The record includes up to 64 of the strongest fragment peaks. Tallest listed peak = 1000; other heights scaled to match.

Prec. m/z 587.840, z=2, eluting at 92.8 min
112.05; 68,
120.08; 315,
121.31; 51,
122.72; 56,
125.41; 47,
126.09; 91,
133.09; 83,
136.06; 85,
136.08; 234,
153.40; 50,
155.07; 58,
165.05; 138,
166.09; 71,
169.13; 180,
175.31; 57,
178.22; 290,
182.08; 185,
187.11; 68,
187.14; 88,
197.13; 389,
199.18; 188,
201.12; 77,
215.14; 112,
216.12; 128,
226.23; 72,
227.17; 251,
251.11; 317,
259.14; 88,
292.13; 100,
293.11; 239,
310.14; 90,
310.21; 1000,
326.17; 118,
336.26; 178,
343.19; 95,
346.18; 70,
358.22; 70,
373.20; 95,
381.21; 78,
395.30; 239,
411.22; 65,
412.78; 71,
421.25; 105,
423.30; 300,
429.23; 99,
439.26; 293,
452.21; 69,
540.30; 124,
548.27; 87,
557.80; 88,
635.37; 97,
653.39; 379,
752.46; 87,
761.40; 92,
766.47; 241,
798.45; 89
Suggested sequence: LPVETLLVQY, 99%
Modifications: none
Formula: C56H91N11O16
Source protein: Proteasome adapter and scaffold protein ECM29 (ECPAS, Q5VYK3)
Order taken from the database: L1-V3
Annotated peaks: 136.08 is Imm-Y, 182.08 is y1, 292.13 is y2-H2O, 293.11 is y2-NH3, 310.14 is y2, 310.21 is b3, 326.17 is int PVE, 421.25 is b4-H2O, 439.26 is b4, 540.30 is b5, 635.37 is y5, 653.39 is b6, 766.47 is b7

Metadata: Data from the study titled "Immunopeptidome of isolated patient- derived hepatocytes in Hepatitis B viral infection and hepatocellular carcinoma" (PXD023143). The analysed material came from Homo sapiens. Experimental condition: extract: HLA-I bound peptides (immunoprecipitation). Enzyme: none (no digestion step). Tandem mass spectra were obtained on Orbitrap Fusion Lumos by means of HCD fragmentation.